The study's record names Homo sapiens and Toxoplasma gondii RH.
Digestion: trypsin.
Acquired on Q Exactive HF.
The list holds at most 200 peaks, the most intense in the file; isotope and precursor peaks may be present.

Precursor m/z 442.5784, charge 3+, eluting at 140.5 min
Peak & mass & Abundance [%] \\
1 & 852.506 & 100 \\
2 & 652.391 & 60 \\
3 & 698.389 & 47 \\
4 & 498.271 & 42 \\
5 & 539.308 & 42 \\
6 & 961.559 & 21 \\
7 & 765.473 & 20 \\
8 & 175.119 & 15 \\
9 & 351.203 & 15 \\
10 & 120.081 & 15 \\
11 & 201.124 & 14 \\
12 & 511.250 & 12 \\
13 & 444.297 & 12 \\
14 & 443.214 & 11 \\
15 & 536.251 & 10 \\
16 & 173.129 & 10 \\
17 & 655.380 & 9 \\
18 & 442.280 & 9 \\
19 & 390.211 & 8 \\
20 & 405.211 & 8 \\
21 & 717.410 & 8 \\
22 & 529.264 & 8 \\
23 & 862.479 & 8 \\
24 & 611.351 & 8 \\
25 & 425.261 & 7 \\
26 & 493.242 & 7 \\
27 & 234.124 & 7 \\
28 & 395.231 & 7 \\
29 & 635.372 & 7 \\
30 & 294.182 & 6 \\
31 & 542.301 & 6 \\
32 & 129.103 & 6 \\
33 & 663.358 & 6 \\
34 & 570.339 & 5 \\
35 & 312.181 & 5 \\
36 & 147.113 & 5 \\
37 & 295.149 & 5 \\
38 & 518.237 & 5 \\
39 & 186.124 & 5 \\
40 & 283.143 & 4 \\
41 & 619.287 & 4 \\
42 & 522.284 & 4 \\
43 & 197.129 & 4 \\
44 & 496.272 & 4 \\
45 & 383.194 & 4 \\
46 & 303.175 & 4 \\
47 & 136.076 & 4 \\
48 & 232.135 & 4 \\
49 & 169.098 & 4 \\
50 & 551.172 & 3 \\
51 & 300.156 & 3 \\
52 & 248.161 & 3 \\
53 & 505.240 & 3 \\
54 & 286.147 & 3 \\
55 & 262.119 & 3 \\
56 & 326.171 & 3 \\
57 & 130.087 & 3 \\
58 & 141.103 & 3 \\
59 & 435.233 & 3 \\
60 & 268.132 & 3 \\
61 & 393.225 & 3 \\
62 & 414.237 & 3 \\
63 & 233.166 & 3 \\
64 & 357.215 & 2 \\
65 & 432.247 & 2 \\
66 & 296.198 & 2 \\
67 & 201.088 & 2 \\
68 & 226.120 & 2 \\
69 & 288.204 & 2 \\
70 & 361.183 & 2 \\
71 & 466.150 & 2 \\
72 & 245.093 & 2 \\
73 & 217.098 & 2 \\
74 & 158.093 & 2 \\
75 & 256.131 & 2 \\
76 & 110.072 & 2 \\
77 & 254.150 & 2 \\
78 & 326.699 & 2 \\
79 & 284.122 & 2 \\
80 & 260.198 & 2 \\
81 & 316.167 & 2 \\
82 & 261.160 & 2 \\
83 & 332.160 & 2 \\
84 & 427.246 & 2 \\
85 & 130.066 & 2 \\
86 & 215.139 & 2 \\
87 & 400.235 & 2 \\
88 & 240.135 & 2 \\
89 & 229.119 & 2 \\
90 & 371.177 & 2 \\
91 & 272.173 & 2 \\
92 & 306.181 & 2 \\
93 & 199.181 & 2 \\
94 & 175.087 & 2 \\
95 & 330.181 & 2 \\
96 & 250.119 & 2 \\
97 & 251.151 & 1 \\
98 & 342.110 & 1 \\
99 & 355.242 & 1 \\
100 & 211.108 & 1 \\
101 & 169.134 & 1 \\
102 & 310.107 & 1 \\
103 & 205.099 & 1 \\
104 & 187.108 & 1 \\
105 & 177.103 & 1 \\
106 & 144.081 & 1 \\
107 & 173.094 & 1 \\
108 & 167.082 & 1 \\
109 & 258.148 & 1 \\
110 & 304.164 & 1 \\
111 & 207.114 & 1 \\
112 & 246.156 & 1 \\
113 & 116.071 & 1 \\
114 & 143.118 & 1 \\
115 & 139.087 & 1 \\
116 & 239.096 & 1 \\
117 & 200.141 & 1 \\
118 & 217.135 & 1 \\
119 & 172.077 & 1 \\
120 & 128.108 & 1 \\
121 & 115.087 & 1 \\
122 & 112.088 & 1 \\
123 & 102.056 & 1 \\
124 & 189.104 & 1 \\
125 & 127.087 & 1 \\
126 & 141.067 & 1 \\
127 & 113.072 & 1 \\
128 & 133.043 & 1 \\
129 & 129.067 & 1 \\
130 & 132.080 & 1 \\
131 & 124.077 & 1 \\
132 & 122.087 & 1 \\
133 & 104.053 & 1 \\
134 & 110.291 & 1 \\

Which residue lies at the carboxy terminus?
K, that is, lysine.

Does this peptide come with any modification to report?
Negative.

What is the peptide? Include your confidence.
DKPSTVSLFGFK, near certain

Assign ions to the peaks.
147.113 -> y1; 294.182 -> y2; 351.203 -> y3; 498.271 -> y4; 611.351 -> y5; 306.181 -> y5++; 698.389 -> y6; 529.264 -> b5; 129.103 -> y1-H2O; 130.087 -> y1-NH3; 226.120 -> b2-H2O; 511.250 -> b5-H2O; 256.131 -> b5-H2O++; 663.358 -> parent++; 405.211 -> internal SLFG; 414.237 -> internal KPST; 120.081 -> Imm-F